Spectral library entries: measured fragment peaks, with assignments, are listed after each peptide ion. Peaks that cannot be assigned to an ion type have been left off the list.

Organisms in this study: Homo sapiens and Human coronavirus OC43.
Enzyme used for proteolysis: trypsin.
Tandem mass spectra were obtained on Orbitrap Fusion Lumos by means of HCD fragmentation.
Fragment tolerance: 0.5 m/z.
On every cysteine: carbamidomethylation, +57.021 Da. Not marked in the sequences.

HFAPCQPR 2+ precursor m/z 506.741
120.19=3 "imm. F";175.14=4 "y(1)";255.13=5 "y(2)-NH3";257.22=49 "a(2)";267.16=3 "b(2)-H2O";272.28=8 "y(2)";285.17=59 "b(2)";329.25=11 "y(5)++"
338.30=37 "b(3)-H2O";356.23=13 "b(3)";357.22=4 "b(3) iso1";400.27=6 "y(3)";498.01=32 "parent-H2O++";560.20=4 "y(4)";640.42=5 "y(5)-NH3";657.25=62 "y(5)"
658.35=16 "y(5) iso1";711.38=3 "y(6)-NH3";728.35=100 "y(6)";729.43=21 "y(6) iso1";875.70=82 "y(7)"
P(correct): 0.99

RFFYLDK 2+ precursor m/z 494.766
120.13=5 "imm. F";129.17=45 "a(1)";136.13=28 "imm. Y";147.21=59 "y(1)";244.13=16 "y(2)-H2O";262.23=54 "y(2)";304.26=7 "b(2)";423.22=5 "a(3)"
451.31=31 "b(3)";538.25=4 "y(4)";614.46=89 "b(4)";615.59=4 "b(4) iso1";727.33=47 "b(5)";728.31=7 "b(5) iso1";825.40=9 "b(6)-NH3";842.57=100 "b(6)"
P(correct): 0.99

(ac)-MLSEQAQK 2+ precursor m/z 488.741
104.12=20 "imm. M";146.11=23 "a(1)";147.14=23 "y(1)";258.15=14 "y(2)-NH3";287.06=13 "b(2)";346.25=34 "y(3)";456.29=7 "y(4)-H2O";457.20=10 "y(4)-NH3"
474.28=22 "y(4)";603.35=86 "y(5)";690.35=100 "y(6)";691.15=12 "y(6) iso1";803.35=19 "y(7)"
P(correct): 0.99

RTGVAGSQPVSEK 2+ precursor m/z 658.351
129.12=14 "a(1) or y(1)-H2O";147.20=25 "y(1)";230.13=6 "a(2)";258.19=10 "b(2)";276.20=12 "y(2)";344.23=10 "y(6)++";363.24=44 "y(3)";414.31=7 "b(4)"
427.87=13 "b(9)++";541.34=6 "y(5)-H2O";559.31=34 "y(5)";560.15=6 "y(5) iso1";649.64=45 "parent-H2O++";757.61=100 "b(8)";902.61=9 "y(9)";925.55=23 "a(10)"
953.61=36 "b(10)";954.76=11 "b(10) iso1";1040.64=16 "b(11)"
P(correct): 0.98

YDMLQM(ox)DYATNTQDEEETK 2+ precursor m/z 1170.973
279.19=57 "b(2)";359.24=13 "y(3)-H2O";410.19=100 "b(3)";488.21=12 "y(4)-H2O";495.28=21 "a(4)";506.19=13 "y(4)";523.34=23 "b(4)";635.22=20 "y(5)"
651.23=23 "b(5)";732.32=20 "y(6)-H2O";750.27=56 "y(6)";878.16=20 "y(7)";979.42=43 "y(8)";1058.27=25 "b(8)-H2O";1076.64=25 "b(8) or y(9)-NH3";1093.52=81 "y(9)"
1194.55=61 "y(10)";1195.47=14 "y(10) iso1";1265.51=58 "y(11)";1266.50=18 "y(11) iso1";1428.56=26 "y(12)";1429.37=13 "y(12) iso1";1543.71=58 "y(13)";1690.71=39 "y(14)"
P(correct): 0.99